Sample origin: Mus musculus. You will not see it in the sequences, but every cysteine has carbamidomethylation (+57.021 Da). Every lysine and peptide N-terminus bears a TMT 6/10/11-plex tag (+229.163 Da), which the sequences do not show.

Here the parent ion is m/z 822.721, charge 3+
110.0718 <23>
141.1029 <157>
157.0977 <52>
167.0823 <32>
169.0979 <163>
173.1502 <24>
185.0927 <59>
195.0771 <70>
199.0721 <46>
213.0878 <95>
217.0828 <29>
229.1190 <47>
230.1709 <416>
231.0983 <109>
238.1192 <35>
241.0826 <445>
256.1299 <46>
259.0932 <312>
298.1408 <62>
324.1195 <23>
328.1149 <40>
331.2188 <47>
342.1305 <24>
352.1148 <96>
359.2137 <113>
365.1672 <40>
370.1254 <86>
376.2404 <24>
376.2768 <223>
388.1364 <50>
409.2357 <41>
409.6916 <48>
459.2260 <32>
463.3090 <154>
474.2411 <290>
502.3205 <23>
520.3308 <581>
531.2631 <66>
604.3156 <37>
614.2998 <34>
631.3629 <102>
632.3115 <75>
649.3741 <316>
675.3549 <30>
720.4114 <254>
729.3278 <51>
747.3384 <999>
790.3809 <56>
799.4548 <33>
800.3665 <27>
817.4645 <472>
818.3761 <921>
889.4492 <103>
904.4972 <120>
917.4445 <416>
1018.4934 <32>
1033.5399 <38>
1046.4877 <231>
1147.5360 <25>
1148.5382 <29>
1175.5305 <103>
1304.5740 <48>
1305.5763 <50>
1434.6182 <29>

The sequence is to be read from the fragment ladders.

The precursor appears at m/z 822.721 with charge 3+; its neutral mass is 2465.141 Da.

y-ion ladder, read starting at the C-terminus, from H2O plus a proton (19.018):
y1 376.2768: +357.2590 = K(+229.16)
y2 463.3090: +87.0322 = S
y3 520.3308: +57.0218 = G
y4 649.3741: +129.0433 = E
y5 720.4114: +71.0373 = A
y6 817.4645: +97.0531 = P
y7 904.4972: +87.0327 = S
y8 1033.5399: +129.0427 = E
Delta mass, final y ion to intact peptide (MH+): 1432.61 = an unassigned stretch

For the b series, read from the N-terminus and start from a proton (1.007):
b1 359.2137: +358.2064 = E with the terminal +229.16
b2 474.2411: +115.0274 = tentatively D
b3 531.2631: +57.0220 = G
b4 632.3115: +101.0484 = T
b5 747.3384: +115.0269 = D
b6 818.3761: +71.0377 = A
b7 917.4445: +99.0684 = V
b8 1046.4877: +129.0432 = tentatively E
b9 1175.5305: +129.0428 = E
b10 1304.5740: +129.0435 = E

From b 1304.5740, y 1033.5399 and the neutral mass: 129.04 = E

The steps fix E[115.0274 Da]GTDAV[129.0432 Da]EEEESPAEGSK, where a mass stands for residues that they leave open.

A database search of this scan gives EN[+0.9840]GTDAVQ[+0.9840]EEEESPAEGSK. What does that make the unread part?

115.0274: N[+0.9840], 115.027 by calculation
129.0432: Q[+0.9840], 129.043 by calculation
The whole peptide comes to 2465.133 Da, against 2465.141 measured.

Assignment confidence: 0.99
Peak annotations:
y1: 376.2768
y2: 463.3090
y3: 520.3308
y4: 649.3741
y5: 720.4114
y6: 817.4645
y6^2: 409.2357
y7: 904.4972
y8: 1033.5399
b1: 359.2137
b2: 474.2411
b3: 531.2631
b4: 632.3115
b5: 747.3384
b6: 818.3761
b7: 917.4445
b8: 1046.4877
b9: 1175.5305
b10: 1304.5740
y3-H2O: 502.3205
y4-H2O: 631.3629
y6-H2O: 799.4548
b4-H2O: 614.2998
b5-H2O: 729.3278
b6-H2O: 800.3665
a1: 331.2188
a4: 604.3156
a6: 790.3809
a7: 889.4492
a8: 1018.4934
a9: 1147.5360
int(PA-CO): 141.1029
int(SP-CO): 157.0977
int(SP-H2O): 167.0823
int(PA): 169.0979
int(SP): 185.0927
int(TD-H2O): 199.0721
int(TD): 217.0828
int(VQ[+0.9840]): 229.1190
int(Q[+0.9840]E-CO): 231.0983
int(SPA-H2O): 238.1192
int(Q[+0.9840]E-H2O): 241.0826
int(SPA): 256.1299
int(Q[+0.9840]E): 259.0932
int(PAE): 298.1408
int(Q[+0.9840]EE-H2O): 370.1254
int(Q[+0.9840]EE): 388.1364
tag ion: 230.1709
a9 iso1: 1148.5382
b10 iso1: 1305.5763